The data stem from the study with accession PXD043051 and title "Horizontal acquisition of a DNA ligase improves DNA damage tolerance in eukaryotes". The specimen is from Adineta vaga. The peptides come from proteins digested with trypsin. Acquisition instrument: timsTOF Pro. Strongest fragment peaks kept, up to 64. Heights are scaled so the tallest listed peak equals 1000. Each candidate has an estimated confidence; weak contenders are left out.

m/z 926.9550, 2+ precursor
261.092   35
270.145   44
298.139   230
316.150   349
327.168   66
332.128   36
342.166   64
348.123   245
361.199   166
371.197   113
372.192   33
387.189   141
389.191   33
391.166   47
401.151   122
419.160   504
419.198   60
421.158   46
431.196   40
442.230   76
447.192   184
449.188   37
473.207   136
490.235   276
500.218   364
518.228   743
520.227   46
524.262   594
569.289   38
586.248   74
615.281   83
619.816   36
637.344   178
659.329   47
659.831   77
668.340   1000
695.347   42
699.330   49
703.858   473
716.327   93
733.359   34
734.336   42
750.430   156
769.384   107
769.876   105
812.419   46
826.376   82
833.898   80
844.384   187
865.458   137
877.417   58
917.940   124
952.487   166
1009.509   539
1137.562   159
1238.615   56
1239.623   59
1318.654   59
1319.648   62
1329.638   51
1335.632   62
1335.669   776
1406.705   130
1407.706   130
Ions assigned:
361.199 → y2
524.262 → y3
637.344 → y4
750.430 → y5
865.458 → y6
952.487 → y7
1009.509 → y8
1137.562 → y9
569.289 → y9++
1238.615 → y10
619.816 → y10++
1335.669 → y11
668.340 → y11++
615.281 → b5
716.327 → b6
844.384 → b7
1329.638 → b12
1318.654 → y11-NH3
659.329 → y11-H2O++
659.831 → y11-NH3++
826.376 → b7-H2O
917.940 → prec-H2O++
298.139 → int(SDL-H2O)
316.150 → int(SDL)
327.168 → int(PTQ)
431.196 → int(TMPT)
586.248 → int(PTQGSD)
1239.623 → y10 iso1
1319.648 → y11-NH3 iso1
Proposed peptide: RETMPTQGSDLIYWR (prob. 99%)
Theoretical neutral mass: 1851.8938 Da; Cleavages seen: 10 of 14; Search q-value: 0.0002; Measured neutral mass: 1851.895 Da; Termini: one end was not made by the enzyme; Residues the ladder does not order: R1-M4, W14-R15